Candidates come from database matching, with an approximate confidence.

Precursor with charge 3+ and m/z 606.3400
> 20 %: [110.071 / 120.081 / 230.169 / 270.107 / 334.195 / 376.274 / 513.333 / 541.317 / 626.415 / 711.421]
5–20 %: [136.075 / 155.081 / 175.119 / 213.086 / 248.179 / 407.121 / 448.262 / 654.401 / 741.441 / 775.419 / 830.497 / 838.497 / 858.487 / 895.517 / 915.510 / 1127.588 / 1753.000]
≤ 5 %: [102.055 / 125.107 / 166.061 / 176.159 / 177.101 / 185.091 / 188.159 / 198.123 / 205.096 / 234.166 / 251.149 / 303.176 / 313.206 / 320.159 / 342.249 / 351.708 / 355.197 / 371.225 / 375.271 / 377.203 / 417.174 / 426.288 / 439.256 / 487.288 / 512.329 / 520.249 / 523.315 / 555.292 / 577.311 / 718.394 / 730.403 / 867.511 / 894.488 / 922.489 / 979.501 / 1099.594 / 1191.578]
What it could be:
1. (tmt)-M(ox)LDLGFGPDIHK(tmt), very strong, 99%
Monoisotopic mass: 1815.9959 Da
Mass error: +1.3 ppm
Share of listed intensity explained: 77%
Measured neutral mass: 1815.998 Da
Order taken from the database: L2-L4
Peak labels: [(376.274, "y1"), (513.333, "y2"), (626.415, "y3"), (741.441, "y4"), (371.225, "y4^2"), (838.497, "y5"), (895.517, "y6"), (448.262, "y6^2"), (1099.594, "y8"), (377.203, "b1"), (718.394, "b4"), (775.419, "b5"), (922.489, "b6"), (979.501, "b7"), (1191.578, "b9"), (439.256, "y6-H2O^2"), (426.288, "b2-CH4SO"), (541.317, "b3-CH4SO"), (654.401, "b4-CH4SO"), (711.421, "b5-CH4SO"), (858.487, "b6-CH4SO"), (915.510, "b7-CH4SO"), (1127.588, "b9-CH4SO"), (894.488, "a6"), (155.081, "internal GP"), (177.101, "internal GF-CO"), (185.091, "internal PD-CO"), (205.096, "internal GF"), (213.086, "internal PD"), (251.149, "internal IH"), (270.107, "internal GPD"), (417.174, "internal FGPD"), (110.071, "immonium H"), (120.081, "immonium F"), (230.169, "cleaved tag")]

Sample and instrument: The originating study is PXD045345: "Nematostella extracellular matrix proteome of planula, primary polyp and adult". The sample was taken from Nematostella vectensis. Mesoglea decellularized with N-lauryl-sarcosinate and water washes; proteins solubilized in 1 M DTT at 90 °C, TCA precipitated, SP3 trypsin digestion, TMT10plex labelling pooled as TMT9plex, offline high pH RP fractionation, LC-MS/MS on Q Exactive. Sample details: material: decellularized mesoglea (extracellular matrix). Enzymatic digestion was performed using trypsin. The measurements were made on Q Exactive.